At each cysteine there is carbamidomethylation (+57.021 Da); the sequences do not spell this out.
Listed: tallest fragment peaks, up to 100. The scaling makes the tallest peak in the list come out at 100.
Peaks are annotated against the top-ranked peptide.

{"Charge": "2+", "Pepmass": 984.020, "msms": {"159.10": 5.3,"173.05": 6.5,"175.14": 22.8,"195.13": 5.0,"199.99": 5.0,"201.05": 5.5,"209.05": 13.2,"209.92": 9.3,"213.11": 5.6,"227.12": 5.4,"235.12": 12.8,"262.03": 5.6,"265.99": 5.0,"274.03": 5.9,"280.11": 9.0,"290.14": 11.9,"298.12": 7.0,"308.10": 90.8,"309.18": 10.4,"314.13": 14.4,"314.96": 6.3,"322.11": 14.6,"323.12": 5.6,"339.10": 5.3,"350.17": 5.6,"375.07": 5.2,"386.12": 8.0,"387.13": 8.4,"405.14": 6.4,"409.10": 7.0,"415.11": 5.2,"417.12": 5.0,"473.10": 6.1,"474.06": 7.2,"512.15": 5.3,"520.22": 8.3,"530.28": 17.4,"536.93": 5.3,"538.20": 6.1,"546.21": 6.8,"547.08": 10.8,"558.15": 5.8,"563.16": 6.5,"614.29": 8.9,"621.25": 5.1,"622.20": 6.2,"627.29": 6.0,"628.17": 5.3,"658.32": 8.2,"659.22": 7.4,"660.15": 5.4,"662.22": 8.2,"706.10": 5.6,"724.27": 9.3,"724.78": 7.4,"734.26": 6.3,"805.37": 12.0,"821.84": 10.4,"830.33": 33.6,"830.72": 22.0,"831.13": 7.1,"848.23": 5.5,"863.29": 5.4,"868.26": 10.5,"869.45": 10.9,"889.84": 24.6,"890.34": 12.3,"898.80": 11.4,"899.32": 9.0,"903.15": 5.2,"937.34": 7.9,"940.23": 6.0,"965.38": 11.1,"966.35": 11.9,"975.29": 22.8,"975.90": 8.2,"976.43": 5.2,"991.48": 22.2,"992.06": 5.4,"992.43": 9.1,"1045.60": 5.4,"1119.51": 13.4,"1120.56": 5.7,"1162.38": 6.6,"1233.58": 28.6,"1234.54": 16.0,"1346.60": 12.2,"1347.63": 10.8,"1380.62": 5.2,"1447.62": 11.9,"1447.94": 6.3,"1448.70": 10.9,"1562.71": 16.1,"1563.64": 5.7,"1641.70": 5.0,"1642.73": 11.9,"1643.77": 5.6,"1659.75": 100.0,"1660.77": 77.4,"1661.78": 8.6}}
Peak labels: 175.14 is y1 +R, 274.03 is y2 +V, 530.28 is y4 +E(me)L, 658.32 is y5 +K, 805.37 is y6 +F, 991.48 is y8 +GE, 1119.51 is y9 +Q, 1233.58 is y10 +N, 1346.60 is y11 +L, 1447.62 is y12 +T, 724.27 is y12(2+), 1659.75 is y14 +PD, 898.80 is y15(2+) +H, 308.10 is b3 +LGH, 405.14 is b4 +P, 520.22 is b5 +D, 621.25 is b6 +T, 734.26 is b7 +L, 848.23 is b8 +N, 976.43 is b9 +Q, 1162.38 is b11 +GE, 512.15 is y4-H2O, 1641.70 is y14-H2O, 1642.73 is y14-NH3, 889.84 is y15-H2O(2+), 290.14 is b3-H2O, 280.11 is a3, 387.13 is y3 or b4-H2O, 830.33 is y14(2+) or b8-H2O, 1562.71 is y13 or b14-H2O, 975.90 is p-NH3(2+), 1120.56 is y9 iso1, 1234.54 is y10 iso1, 1347.63 is y11 iso1, 1643.77 is y14-NH3 iso1, 1660.77 is y14 iso1
Top hit: LGHPDTLNQGEFKE(me)LVR (good)
PTMs: methylation on E14
Calculated monoisotopic mass: 1966.0272 Da
Bonds covered: 13 of 16
Protein: Protein S100-A9 (S100A9, P06702)
Protein positions: 26-42
Species: Homo sapiens
Stretches of unproven order: L1-G2, G10-E11, E14-L15

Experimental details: Sample organism: Homo sapiens. Conditions of this sample: material: cervical cytology cells (ThinPrep liquid-based sample); method: Orbitrap Fusion Lumos, DDA. Peptides were generated by digestion with trypsin. Fragments were measured at unit resolution, so match them within 0.5 m/z.